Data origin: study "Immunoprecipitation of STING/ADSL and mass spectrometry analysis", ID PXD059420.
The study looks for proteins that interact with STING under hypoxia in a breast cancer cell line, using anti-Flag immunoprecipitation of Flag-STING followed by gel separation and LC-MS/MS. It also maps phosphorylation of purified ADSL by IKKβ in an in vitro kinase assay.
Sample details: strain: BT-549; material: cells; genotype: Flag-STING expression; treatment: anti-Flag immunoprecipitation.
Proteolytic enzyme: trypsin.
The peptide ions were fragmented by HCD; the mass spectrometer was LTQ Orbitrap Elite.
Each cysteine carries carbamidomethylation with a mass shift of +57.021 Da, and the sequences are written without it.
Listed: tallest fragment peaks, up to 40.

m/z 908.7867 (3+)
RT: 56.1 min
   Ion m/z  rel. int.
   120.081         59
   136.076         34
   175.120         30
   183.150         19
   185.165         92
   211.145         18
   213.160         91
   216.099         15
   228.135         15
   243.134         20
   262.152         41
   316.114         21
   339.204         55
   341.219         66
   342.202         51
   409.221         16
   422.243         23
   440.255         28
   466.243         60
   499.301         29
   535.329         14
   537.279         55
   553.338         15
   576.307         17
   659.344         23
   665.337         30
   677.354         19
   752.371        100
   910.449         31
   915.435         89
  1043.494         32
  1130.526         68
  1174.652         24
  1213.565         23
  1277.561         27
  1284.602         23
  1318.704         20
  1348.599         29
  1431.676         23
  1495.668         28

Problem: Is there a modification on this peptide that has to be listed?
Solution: Yes. Modification list: oxidation on M14.

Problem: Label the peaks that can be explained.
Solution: imm. F (120.08); imm. Y (136.08); y1 (175.12); PL-CO internal (183.15); a2 (185.17); PL internal (211.15); b2 (213.16); SQ internal (216.10); LE internal (243.13); y2 (262.15); PLQ internal (339.20); b3 (342.20); y3 (409.22); TPLQ internal (440.26); y4 (466.24); y5 (537.28); PLQTL internal (553.34); b5 (576.31); b6-H2O (659.34); y6 (665.34); b6 (677.35); y7 (752.37); y8 (915.44); y9 (1043.49); y10 (1130.53); y11-CH4SO (1213.57); y11 (1277.56); y12-CH4SO (1284.60); y12 (1348.60); y13-CH4SO (1431.68); y13 (1495.67)

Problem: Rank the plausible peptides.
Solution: VLEYATPLQTLFAM[+15.9949]SQYSQAGFSR
How sure: 99%

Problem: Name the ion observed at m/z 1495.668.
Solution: At m/z 1495.668: y13, corresponding to the last 13 residues (FAMSQYSQAGFSR), charge 1+.

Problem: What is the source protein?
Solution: Stimulator of interferon genes protein (STING1, Q86WV6), residues 258 to 281.